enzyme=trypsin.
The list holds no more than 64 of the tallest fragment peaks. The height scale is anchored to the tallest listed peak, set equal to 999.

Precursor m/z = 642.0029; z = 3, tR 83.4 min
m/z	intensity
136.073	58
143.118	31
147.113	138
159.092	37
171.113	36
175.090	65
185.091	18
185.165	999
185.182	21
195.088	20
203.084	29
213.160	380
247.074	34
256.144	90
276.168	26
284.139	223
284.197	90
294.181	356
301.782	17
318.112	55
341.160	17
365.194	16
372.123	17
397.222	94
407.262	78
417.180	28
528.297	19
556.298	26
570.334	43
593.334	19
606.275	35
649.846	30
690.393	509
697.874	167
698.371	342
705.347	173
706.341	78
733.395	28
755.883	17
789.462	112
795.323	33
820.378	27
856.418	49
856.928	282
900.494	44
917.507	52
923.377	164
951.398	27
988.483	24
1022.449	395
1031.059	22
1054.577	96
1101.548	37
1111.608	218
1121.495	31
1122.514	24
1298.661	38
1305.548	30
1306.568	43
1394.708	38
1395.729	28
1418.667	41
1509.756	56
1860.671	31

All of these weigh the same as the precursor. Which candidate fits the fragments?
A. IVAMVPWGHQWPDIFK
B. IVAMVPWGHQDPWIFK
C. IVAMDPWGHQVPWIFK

Select C (IVAMDPWGHQVPWIFK).

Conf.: 99%
Interpreted peaks: a2+ = 185.165, y5+ = 690.393, b2+ = 213.160, y2+ = 294.181, internal PW = 284.139, y9+ = 1111.608, internal PWGHQV = 705.347, y11++ = 697.874, y1+ = 147.113, y6+ = 789.462, y8+ = 1054.577, b4-H2O+ = 397.222, b3+ = 284.197, internal PW-CO = 256.144, y3+ = 407.262, internal AM-CO = 175.090, y12+ = 1509.756, internal AMD = 318.112, y7+ = 917.507, y14++ = 856.418, y7-NH3+ = 900.494, y11+ = 1394.708, W immonium = 159.092, internal VA = 171.113, internal PWGHQ = 606.275, internal MD = 247.074, internal VA-CO = 143.118, internal AM = 203.084, internal VAMD = 417.180, y2-H2O+ = 276.168, y9++ = 556.298, internal GH = 195.088, y4+ = 593.334, internal PWG = 341.160, internal HQV = 365.194